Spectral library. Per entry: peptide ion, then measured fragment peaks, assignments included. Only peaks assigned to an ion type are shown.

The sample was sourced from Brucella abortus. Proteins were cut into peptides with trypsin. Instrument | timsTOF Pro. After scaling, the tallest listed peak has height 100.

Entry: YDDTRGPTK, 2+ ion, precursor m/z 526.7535
279.097	12	b2
330.198	9	y6++
445.217	2	y8++
558.337	2	y5
642.361	2	y6-NH3
651.274	3	b5
659.377	4	y6
708.291	6	b6
757.394	2	y7-NH3
774.420	2	y7
889.449	5	y8
1052.503	100	precursor
Confidence: near certain, 99%

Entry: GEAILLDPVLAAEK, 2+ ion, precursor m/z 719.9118
258.108	32	b3
343.198	38	a4
371.192	27	b4
418.230	7	y4
425.238	8	int LDPV
439.253	16	int LLDP
466.269	7	b5-H2O
484.278	22	b5
526.305	6	y10-NH3++
531.312	17	y5
569.363	15	a6
581.329	17	int PVLAAE
597.363	19	b6
727.435	100	y7
842.461	36	y8
955.549	64	y9
1068.629	43	y10
Confidence: near certain, 99%

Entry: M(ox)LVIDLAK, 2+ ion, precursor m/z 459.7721
332.200	10	a3
342.185	14	b3-H2O
360.194	49	b3
446.265	26	y4
524.313	12	b5-CH4SO
559.347	100	y5
637.393	27	b6-CH4SO
658.416	36	y6
771.483	10	y7
Confidence: near certain, 98%